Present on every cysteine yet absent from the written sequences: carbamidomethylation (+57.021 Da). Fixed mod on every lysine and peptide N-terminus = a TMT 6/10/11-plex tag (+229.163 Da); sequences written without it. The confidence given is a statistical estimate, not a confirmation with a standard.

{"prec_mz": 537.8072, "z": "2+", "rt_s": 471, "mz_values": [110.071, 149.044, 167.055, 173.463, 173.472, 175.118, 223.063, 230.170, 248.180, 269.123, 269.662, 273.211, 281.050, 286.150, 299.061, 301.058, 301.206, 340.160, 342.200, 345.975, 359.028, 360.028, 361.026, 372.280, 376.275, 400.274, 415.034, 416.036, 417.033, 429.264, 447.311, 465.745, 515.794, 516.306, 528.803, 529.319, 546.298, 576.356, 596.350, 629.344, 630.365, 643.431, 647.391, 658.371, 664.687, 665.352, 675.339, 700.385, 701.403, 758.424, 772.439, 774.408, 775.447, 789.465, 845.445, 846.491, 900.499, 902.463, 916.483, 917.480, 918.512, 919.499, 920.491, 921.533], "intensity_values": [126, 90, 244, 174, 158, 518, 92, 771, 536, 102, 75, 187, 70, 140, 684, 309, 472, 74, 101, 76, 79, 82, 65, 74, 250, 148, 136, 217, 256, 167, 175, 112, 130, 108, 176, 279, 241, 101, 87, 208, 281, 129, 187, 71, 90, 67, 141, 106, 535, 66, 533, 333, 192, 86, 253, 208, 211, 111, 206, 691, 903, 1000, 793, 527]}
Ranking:
  AVETAAQR [99%]
Modifications: only the fixed ones
Calculated mass: 1073.6032 Da
Precursor mass error: -3.1 ppm
Share of listed intensity explained: 32%
Cleavages seen: 7 of 7
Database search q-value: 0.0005
From protein: Endosomal peripheral membrane protein (CTHT_0041720, G0SAB9)
Position in protein: 723-730
Species: Chaetomium thermophilum
Measured neutral mass: 1073.600 Da
Matched peaks: y1 175.12; intact tag 230.17; a1 273.21; y2-NH3 286.15; b1 301.21; a2 372.28; b2 400.27; p-H2O++ 528.80; b3 529.32; y5 546.30; b4 630.37; y6 675.34; b5 701.40; b6 772.44; y7 774.41; b7 900.50

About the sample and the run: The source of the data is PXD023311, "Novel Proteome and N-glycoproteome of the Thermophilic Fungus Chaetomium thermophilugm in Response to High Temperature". The sample is from Thermochaetoides thermophila. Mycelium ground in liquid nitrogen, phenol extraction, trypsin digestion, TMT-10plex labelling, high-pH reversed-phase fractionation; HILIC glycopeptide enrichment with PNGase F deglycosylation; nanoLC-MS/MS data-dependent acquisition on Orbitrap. The sample: strain: CGMCC 3.17990; material: mycelium; medium: CCM medium; time: 3 days growth; temperature: 30, 50 and 55 °C mixed in one TMT set; fraction: 11. The protease used was trypsin. Instrument used: Q Exactive Plus. Fragmentation used: HCD.